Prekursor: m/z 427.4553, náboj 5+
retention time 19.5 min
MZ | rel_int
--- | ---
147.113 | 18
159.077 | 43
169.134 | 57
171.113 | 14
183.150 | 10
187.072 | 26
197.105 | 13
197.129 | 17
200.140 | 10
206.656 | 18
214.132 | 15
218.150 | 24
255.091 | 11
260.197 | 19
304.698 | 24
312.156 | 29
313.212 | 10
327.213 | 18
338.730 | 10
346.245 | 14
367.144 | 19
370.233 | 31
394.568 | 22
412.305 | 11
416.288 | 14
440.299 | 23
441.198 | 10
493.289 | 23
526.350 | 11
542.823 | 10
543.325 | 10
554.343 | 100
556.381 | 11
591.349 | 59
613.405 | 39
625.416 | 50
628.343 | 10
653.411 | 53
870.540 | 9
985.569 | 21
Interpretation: GRLINVLGEPVDEKGPIKAK
Reliability: near certain
PTMs: none
Molecular formula: C95H165N27O28
Monoisotopic mass: 2132.2317 Da
Error: +3.9 ppm
Share of listed intensity explained: 81%
Cleavages seen: 14 of 19
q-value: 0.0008
Protein's organism: Nitrospira moscoviensis
Precursor neutral mass: 2132.240 Da
Peak labels: 147.113: y1, 159.077: internal GE-CO, 169.134: internal PV-CO, 171.113: internal LG, 187.072: internal GE, 197.105: b2-NH3, 197.129: internal PV, 200.140: y2-H2O, 214.132: b2, 218.150: y2, 312.156: internal PVD, 327.213: b3, 346.245: y3, 394.568: y11 3+, 412.305: a4, 440.299: b4, 441.198: internal EPVD, 493.289: y9 2+, 526.350: a5, 542.823: y10 2+, 543.325: y10 2+ isotope, 554.343: b5, 556.381: y5, 591.349: y11 2+, 613.405: y6, 625.416: a6, 653.411: b6, 870.540: y8, 985.569: y9

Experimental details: Source species: Nitrospira moscoviensis. Recorded for this sample: strain: M-1; genome: NZ_CP011801.1; material: cells; medium: NOB mineral salts medium with nitrite; setting: membrane bioreactor, steady state; extract: membrane protein fraction (DDM solubilised). Protease used: chymotrypsin. The instrument in this experiment was Q Exactive.